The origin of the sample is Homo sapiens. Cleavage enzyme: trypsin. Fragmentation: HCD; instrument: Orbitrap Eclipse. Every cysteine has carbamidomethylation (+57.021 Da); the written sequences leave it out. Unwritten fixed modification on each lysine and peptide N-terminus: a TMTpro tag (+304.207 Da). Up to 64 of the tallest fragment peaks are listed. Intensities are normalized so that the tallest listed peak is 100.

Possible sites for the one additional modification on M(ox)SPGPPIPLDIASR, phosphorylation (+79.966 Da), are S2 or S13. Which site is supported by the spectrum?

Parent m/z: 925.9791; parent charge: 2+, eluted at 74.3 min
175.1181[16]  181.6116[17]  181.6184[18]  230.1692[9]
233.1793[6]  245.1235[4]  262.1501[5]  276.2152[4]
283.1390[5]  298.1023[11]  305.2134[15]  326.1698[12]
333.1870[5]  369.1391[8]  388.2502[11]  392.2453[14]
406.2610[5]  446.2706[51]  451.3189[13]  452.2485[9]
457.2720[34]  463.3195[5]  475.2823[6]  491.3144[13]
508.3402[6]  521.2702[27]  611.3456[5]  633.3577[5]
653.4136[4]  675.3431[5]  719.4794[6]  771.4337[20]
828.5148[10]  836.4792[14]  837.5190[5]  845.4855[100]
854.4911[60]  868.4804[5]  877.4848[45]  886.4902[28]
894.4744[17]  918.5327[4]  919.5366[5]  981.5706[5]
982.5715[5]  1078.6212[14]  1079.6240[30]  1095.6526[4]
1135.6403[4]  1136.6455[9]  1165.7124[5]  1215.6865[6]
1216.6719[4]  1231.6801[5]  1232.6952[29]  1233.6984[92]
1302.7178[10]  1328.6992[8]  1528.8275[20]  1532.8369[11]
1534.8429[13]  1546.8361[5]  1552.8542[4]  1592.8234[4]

The signal assigned to y4 at 446.2706, y7 at 771.4337 and y12 at 1232.6952 is compatible with S2 and not with S13. Site = S2; peptide = M(ox)S(ph)PGPPIPLDIASR.

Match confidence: almost certain
Labelled peaks: 175.1181 (y1), 245.1235 (y2-17), 262.1501 (y2), 305.2134 (intact tag), 326.1698 (internal-PLD), 333.1870 (y3), 446.2706 (y4), 452.2485 (b1), 521.2702 (b2-98), 633.3577 (internal-PPIPLD), 675.3431 (b4-98), 771.4337 (y7), 981.5706 (y9), 982.5715 (y9+i), 1078.6212 (y10), 1135.6403 (y11), 1232.6952 (y12)